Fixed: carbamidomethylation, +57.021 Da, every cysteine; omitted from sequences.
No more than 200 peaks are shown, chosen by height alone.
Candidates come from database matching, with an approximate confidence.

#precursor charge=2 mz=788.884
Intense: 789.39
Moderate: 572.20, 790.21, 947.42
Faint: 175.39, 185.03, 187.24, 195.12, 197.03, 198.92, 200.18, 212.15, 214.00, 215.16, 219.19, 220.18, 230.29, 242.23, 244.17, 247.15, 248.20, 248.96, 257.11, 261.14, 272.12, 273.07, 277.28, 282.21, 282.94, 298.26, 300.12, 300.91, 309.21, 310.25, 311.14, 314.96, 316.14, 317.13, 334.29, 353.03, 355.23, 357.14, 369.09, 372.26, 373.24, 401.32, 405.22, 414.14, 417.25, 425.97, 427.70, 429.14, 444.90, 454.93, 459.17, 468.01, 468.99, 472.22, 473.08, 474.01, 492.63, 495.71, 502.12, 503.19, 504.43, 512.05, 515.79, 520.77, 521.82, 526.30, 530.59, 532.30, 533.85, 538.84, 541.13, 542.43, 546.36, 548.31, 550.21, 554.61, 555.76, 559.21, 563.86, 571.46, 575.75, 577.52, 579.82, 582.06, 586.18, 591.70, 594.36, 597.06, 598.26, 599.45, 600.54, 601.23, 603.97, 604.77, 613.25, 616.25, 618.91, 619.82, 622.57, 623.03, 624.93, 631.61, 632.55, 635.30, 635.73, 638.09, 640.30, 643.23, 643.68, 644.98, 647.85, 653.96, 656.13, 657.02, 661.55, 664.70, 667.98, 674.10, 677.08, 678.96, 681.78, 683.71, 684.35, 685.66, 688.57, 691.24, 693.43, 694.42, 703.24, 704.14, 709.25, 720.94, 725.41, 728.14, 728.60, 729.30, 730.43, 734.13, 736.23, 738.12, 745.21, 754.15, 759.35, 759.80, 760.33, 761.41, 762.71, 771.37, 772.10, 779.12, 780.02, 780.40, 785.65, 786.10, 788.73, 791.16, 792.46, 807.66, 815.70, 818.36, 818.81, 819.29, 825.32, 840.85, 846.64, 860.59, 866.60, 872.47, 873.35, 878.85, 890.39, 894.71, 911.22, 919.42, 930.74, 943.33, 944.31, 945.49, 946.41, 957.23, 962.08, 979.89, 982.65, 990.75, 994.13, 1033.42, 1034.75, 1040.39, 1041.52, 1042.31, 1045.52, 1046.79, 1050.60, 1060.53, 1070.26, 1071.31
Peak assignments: y(2)+ +PR 272.12 | y(3)+ +E 401.32 | y(4)+ +A 472.22 | y(5)+ +S 559.21 | y(7)+ +GS 703.24 | y(8)+ +D 818.36 | y(10)+ +GA 946.41 | y(11)+ +V 1045.52 | y(12)++ +P 572.20 | b(2)+ +FV 247.15 | b(3)+ +S 334.29 | b(5)+ +TP 532.30 | b(8)+ +VGA 759.35 | b(3)-H2O+ 316.14 | b(4)-H2O+ 417.25 | a(2)+ 219.19 | y(7)+ 13C 704.14
Call: FVSTPVGADGSSAEPR [0.99]
Modifications: none
Chemical formula: C67H105N19O25
Intensity explained: 13%
From protein: Rho GTPase-activating protein 27 (Arhgap27, A2AB59)
Organism: Mus musculus
Stretches of unproven order: F1-V2, G7-A8, G10-S11, P15-R16

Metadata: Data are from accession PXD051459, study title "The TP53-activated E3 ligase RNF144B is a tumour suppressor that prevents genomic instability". The sample was taken from Mus musculus. Sample details: material: oncogene-expressing (E1A, HRas G12V) mouse embryonic fibroblasts; genotype: Rnf144b knockdown (shRNA); medium: DMEM with 10% FBS. Protein cleavage by trypsin. Mass spectrometer Orbitrap Eclipse, fragmentation HCD. MS2 resolution: low (0.5 m/z tolerance).